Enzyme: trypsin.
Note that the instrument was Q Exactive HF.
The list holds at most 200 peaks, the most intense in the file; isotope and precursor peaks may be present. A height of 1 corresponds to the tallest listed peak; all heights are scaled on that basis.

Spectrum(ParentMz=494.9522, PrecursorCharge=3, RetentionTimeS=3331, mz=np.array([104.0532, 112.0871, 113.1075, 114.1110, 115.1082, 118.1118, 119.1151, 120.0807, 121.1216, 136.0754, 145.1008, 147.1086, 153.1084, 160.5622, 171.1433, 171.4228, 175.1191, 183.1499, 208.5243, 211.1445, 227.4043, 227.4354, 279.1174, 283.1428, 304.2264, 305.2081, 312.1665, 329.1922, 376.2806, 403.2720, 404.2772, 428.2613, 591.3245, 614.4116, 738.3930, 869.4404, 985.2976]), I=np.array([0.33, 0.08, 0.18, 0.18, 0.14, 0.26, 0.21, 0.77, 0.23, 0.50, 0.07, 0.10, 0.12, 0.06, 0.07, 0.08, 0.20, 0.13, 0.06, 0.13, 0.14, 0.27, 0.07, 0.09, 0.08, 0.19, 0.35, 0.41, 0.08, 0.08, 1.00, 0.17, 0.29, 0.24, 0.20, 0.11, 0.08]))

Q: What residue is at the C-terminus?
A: Arginine [R].

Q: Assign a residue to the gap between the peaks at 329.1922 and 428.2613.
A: The match is valine (V): gap 99.0691, residue mass 99.0684.

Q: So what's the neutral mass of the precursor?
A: 1481.835 Da, found by subtracting 1.00728 from the m/z and multiplying the difference by 3.

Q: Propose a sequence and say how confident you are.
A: {"[iTRAQ8plex]-VPLMFYVPGR": "99%"}

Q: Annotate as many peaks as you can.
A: y1 175.1191; y3 329.1922; y4 428.2613; y5 591.3245; y6 738.3930; y7 869.4404; b1 404.2772; b3 614.4116; y3-NH3 312.1665; a1 376.2806; int(PL-CO) 183.1499; int(PL) 211.1445; int(MF) 279.1174; immonium M 104.0532; immonium R-NH3 112.0871; immonium Y 136.0754; reporter ion 113.1075; reporter ion 114.1110; reporter ion 115.1082; reporter ion 118.1118; reporter ion 119.1151; reporter ion 121.1216